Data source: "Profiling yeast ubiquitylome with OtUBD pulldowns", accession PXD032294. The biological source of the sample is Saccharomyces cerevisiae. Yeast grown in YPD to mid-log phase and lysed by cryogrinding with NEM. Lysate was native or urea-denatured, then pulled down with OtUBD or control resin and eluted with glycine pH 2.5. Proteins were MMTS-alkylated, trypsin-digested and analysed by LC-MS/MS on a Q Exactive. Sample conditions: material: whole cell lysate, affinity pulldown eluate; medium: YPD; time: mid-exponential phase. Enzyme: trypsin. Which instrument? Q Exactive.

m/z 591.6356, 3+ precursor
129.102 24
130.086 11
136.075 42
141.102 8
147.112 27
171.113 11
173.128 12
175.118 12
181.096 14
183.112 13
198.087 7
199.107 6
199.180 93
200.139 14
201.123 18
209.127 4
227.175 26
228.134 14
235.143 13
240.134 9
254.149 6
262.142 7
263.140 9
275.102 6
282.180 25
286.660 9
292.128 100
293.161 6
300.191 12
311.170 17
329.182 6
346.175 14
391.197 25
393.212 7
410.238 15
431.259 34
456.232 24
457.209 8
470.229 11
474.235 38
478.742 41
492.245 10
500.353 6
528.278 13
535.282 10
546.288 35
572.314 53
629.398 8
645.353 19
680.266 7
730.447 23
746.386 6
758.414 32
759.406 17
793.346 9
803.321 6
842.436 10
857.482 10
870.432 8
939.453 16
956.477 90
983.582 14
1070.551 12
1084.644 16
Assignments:
mz,ion
175.118,y1 +R
572.314,y6
286.660,y6^2
758.414,y8 +SV
857.482,y9 +V
803.321,b9
Plausible peptides: {"ASNGASNSNIVSVPTGAAR": 0.90}
Modifications: none
Monoisotopic mass: 1771.8813 Da
Precursor mass error: +2.1 ppm
Matched intensity: 10%
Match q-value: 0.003
From protein: Protein LDB19 (LDB19, Q12502)
Residues: 635-653
Protein's organism: Saccharomyces cerevisiae
Precursor neutral mass: 1771.885 Da
Residues the ladder does not order: A1-N9, S12-V13, P14-A18